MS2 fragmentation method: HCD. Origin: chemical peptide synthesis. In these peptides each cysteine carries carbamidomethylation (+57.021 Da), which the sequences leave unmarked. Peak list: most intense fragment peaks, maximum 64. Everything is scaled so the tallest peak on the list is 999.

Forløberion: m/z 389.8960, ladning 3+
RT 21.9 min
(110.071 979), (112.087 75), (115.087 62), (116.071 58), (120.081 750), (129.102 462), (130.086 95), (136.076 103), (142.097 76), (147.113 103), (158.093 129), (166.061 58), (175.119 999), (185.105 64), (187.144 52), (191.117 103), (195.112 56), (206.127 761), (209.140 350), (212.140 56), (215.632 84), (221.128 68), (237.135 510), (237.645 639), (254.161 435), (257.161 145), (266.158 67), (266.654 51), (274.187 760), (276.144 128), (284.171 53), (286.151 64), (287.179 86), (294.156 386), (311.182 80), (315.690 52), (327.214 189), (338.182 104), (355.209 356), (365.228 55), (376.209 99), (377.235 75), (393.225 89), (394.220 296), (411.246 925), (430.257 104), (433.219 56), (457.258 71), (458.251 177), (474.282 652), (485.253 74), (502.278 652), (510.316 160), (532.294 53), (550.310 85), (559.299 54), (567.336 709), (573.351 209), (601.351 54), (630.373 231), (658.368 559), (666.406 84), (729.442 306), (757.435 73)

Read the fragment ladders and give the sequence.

Charge 3+ and m/z 389.8960 put the neutral mass of the precursor at 1166.666 Da.

y series, C-terminal residue first, counted from water plus a proton (19.018):
y1 175.119: +156.101 = R
y2 274.187: +99.068 = V
y3 411.246: +137.059 = H
y4 510.316: +99.070 = V
y5 567.336: +57.020 = G
y6 666.406: +99.070 = V
Remaining mass between the last y ion and MH+: 501.27 = an unresolved gap

b series read N-terminus first; origin at a proton (1.007):
b2 254.161: +253.154 = maybe P + R; order not shown
b3 355.209: +101.048 = T
b4 502.278: +147.069 = F
b5 601.351: +99.073 = V
b6 658.368: +57.017 = G
b7 757.435: +99.067 = V
(MH+ - H2O) less the final b ion: 392.23 = an unresolved gap

Combined: [253.154]TFVGVHVR. These steps give only the mass of each gap.

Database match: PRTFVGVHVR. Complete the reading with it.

253.154 Da is PR, whose residues add up to 253.154.
Total: 1166.667 Da calculated, 1166.666 Da from the precursor.

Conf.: very high
Explained peaks:
| m/z | ion |
|---|---|
| 110.07 | immonium H |
| 112.09 | immonium R-NH3 |
| 120.08 | immonium F |
| 158.09 | y1-NH3+ |
| 175.12 | y1+ |
| 206.13 | y3++ |
| 237.14 | b2-NH3+ |
| 254.16 | b2+ |
| 257.16 | y2-NH3+ |
| 274.19 | y2+ |
| 284.17 | y5++ |
| 294.16 | internal GVH |
| 327.21 | a3+ |
| 338.18 | b3-NH3+ |
| 355.21 | b3+ |
| 393.23 | internal VGVH |
| 394.22 | y3-NH3+ |
| 411.25 | y3+ |
| 474.28 | a4+ |
| 485.25 | b4-NH3+ |
| 502.28 | b4+ |
| 510.32 | y4+ |
| 550.31 | y5-NH3+ |
| 567.34 | y5+ |
| 573.35 | a5+ |
| 601.35 | b5+ |
| 630.37 | a6+ |
| 658.37 | b6+ |
| 666.41 | y6+ |
| 729.44 | a7+ |
| 757.44 | b7+ |